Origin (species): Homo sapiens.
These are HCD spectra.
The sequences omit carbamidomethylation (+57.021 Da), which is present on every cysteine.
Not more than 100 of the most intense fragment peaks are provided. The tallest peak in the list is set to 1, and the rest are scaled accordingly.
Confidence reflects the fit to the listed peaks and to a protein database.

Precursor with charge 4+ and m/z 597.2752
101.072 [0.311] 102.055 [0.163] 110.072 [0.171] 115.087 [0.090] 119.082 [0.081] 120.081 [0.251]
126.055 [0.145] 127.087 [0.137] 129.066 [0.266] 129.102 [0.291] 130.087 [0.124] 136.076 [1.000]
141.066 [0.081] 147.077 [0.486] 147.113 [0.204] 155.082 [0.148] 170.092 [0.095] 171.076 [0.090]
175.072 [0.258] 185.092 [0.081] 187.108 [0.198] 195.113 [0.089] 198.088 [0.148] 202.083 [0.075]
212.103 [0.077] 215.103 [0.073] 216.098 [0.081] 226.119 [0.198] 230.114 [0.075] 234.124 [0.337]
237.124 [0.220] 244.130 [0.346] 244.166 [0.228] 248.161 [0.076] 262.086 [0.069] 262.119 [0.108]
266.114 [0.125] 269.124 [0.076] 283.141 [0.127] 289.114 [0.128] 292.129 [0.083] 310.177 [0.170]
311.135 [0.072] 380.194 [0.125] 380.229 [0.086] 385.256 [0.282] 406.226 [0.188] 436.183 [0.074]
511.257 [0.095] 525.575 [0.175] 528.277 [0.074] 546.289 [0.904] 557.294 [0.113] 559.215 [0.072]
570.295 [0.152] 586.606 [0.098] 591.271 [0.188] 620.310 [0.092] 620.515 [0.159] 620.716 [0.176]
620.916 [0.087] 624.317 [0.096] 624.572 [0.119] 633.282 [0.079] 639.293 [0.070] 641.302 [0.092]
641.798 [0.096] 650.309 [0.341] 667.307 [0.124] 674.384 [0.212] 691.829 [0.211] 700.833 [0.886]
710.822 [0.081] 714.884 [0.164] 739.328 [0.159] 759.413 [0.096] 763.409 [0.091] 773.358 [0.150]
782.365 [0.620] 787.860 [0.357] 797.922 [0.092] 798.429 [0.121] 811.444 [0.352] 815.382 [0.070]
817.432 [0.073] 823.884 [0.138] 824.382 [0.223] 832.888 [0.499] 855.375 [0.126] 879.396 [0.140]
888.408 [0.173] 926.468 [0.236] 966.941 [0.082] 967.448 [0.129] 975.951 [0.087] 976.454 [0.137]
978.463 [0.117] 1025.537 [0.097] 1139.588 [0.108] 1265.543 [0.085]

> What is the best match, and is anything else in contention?
SSNFGTQTYTCNVDHKPSNTK - 99%

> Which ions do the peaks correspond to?
101.07: imm(Q), 110.07: imm(H), 120.08: imm(F), 129.10: y1-H2O, 130.09: y1-NH3, 136.08: imm(Y), 147.08: a2, 147.11: y1, 175.07: b2, 185.09: int PS, 187.11: int VD-CO, 198.09: int NT-H2O, 202.08: int SN, 212.10: int TQ-H2O, 215.10: int VD, 216.10: int NT, 230.11: int TQ, 234.12: int NF-CO, 248.16: y2, 262.09: int TC, 262.12: int NF, 289.11: b3, 406.23: y7^2, 436.18: b4, 528.28: y5-H2O, 546.29: y5, 570.30: y10^2, 641.30: y11-H2O^2, 641.80: y11-NH3^2, 650.31: y11^2, 674.38: y6, 691.83: y12-H2O^2, 700.83: y12^2, 773.36: y13-H2O^2, 782.37: y13^2, 811.44: y7, 823.88: y14-H2O^2, 824.38: y14-NH3^2, 832.89: y14^2, 888.41: y15-NH3^2, 926.47: y8, 966.94: y17-H2O^2, 967.45: y17-NH3^2, 975.95: y17^2, 976.45: y17^2 M+1, 1025.54: y9, 1139.59: y10